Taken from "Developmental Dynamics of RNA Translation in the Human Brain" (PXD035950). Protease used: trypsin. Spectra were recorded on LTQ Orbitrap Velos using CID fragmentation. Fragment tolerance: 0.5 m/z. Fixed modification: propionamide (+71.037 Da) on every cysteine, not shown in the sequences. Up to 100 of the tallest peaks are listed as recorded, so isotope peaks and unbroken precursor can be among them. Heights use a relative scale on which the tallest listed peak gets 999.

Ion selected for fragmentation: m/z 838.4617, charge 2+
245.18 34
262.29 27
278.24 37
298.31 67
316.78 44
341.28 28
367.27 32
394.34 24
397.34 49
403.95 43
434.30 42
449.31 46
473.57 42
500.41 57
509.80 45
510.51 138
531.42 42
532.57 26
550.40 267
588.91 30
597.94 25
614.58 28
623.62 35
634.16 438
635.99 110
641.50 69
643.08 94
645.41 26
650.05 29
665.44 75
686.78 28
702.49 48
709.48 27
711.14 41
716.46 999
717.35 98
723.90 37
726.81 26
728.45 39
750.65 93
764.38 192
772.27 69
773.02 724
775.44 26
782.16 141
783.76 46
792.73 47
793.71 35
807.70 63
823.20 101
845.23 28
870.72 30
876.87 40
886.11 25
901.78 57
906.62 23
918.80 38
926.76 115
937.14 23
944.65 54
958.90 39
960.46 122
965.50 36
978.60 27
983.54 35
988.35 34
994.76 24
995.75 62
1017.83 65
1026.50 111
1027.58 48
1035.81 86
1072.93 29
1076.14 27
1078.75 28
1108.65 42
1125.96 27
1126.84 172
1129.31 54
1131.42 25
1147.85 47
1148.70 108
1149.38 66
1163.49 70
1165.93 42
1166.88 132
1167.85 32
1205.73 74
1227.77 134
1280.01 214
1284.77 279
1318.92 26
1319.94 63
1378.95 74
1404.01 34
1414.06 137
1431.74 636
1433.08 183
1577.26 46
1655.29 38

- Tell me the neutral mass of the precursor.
  It comes to 1674.909 Da, via (m/z − 1.00728) × 2.

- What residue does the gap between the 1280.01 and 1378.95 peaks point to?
  Gap 98.94: valine (V), residue mass 99.07.

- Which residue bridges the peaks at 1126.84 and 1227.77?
  Peak-to-peak difference 100.93; matches threonine (T), residue mass 101.05.

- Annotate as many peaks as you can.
  b3 298.31, b4 397.34, y4 449.31, b5 510.51, y5 550.40, y7 750.65, b9 926.76, y9 994.76, b11-H2O 1108.65, b11 1126.84, y11-H2O 1148.70, y11 1166.88, y11 isotope 1167.85, b12 1227.77, y12 1280.01, b13 1284.77, y13 1378.95, b14-H2O 1414.06, b14 1431.74

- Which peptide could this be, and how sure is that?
  LIAVIGDEDTVTGFLL
Chance of being right: 99%

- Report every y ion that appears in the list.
  y4, y5, y7, y9, y11, y12 and y13.